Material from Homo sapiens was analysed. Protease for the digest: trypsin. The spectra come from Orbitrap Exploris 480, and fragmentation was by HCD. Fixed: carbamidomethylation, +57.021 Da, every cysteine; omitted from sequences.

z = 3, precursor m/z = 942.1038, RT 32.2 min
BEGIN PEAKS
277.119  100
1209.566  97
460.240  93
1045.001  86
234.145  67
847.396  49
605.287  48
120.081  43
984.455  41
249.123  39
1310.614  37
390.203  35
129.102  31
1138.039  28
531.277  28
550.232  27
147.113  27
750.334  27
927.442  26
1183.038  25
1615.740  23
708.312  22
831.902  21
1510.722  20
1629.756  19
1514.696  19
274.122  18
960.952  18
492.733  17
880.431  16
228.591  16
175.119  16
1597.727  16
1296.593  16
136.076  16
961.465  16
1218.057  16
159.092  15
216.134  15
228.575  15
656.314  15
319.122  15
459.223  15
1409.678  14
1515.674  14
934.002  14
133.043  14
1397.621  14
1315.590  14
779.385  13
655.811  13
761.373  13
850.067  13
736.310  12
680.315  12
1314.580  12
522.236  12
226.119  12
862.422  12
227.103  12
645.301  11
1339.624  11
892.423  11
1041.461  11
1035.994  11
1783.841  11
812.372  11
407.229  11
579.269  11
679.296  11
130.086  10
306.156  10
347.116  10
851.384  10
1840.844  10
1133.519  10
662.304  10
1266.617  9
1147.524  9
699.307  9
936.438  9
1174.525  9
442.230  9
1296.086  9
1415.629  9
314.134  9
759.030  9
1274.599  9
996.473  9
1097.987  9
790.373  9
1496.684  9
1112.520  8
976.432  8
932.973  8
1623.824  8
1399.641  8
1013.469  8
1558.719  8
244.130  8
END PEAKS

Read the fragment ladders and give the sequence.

With a charge of 3+, the precursor at m/z 942.1038 amounts to 2823.290 Da as a neutral molecule.

Take water plus a proton (19.018) as the start and read the y series from the C-terminus:
y1 147.113: +128.095 = K
y2 234.145: +87.032 = S
y4 460.240: +226.095 = a gap that fits E + P (order open)
y5 531.277: +71.037 = A
y7 790.373: +259.096 = a gap that fits C(+57.02) + V, or M + Q (order open)
y8 847.396: +57.023 = G
y9 984.455: +137.059 = H
y10 1112.520: +128.065 = Q
y11 1209.566: +97.046 = P
y12 1310.614: +101.048 = T
y13 1409.678: +99.064 = V
y14 1510.722: +101.044 = T
y15 1623.824: +113.102 = L/I
y16 1783.841: +160.017 = C(+57.02)
Difference between MH+ and the last y ion: 1040.46 = a gap that this step does not resolve

b series from the N-terminal end, starting value H+ (1.007):
b2 277.119: +276.112 = a gap that fits E + F (order open)
b3 390.203: +113.084 = L/I
b4 550.232: +160.029 = C(+57.02)
b5 736.310: +186.078 = W
b? 1041.461: +305.151 = a gap that this step does not resolve
b? 1314.580: +273.119 = a gap that fits C(+57.02) + L/I, or S + W (order open)
b? 1415.629: +101.049 = T
b? 1514.696: +99.067 = V
b? 1615.740: +101.044 = T
b? 1840.844: +225.104 = a gap that fits P + Q (order open)

So far the sequence reads <276.112>LCW<305.151>CLTVTPQHG<259.096>A<226.095>SK, with masses in place of the unread parts. L stands for leucine or isoleucine, which have the same mass.

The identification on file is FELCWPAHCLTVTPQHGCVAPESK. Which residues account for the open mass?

FE weighs 276.111, for the gap of 276.112.
PAH weighs 305.149, for the gap of 305.151.
C(cam)V weighs 259.099, for the gap of 259.096.
PE weighs 226.095, for the gap of 226.095.
Calculated mass 2823.293 Da; observed 2823.290 Da.

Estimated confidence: very strong, 99%
Peaks accounted for:
mz,ion
120.081,immonium F
129.102,y1-18
130.086,y1-17
133.043,immonium C(cam)
147.113,y1
159.092,immonium W
216.134,y2-18
226.119,internal PQ
227.103,internal PE
234.145,y2
249.123,a2
274.122,internal LC
277.119,b2
306.156,internal PAH
314.134,internal PES
319.122,internal CW-28
347.116,internal CW
390.203,b3
442.230,y4-18
460.240,y4
492.733,y9^2+
522.236,a4
531.277,y5
550.232,b4
579.269,internal PAHCL
605.287,y11^2+
655.811,y12^2+
656.314,y12^2+ isotope
679.296,internal PQHGCV
680.315,internal PAHCLT
699.307,b11-18^2+
708.312,b11^2+
736.310,b5
790.373,y7
812.372,y21^3+
847.396,y8
850.067,y22^3+
892.423,y16^2+
936.438,precursor-17^3+
960.952,y17^2+
984.455,y9
996.473,y18^2+
1013.469,a8
1035.994,y19-18^2+
1041.461,b8
1045.001,y19^2+
1097.987,b18^2+
1112.520,y10
1138.039,y20^2+
1147.524,b19^2+
1174.525,b20-17^2+
1183.038,b20^2+
1209.566,y11
1218.057,y21^2+
1274.599,y22^2+
1296.086,b22^2+
1296.593,b22^2+ isotope
1310.614,y12
1314.580,b10
1315.590,b10 isotope
1397.621,b11-18
1409.678,y13
1415.629,b11
1496.684,b12-18
1510.722,y14
1514.696,b12
1597.727,b13-18
1615.740,b13
1623.824,y15
1783.841,y16
1840.844,b15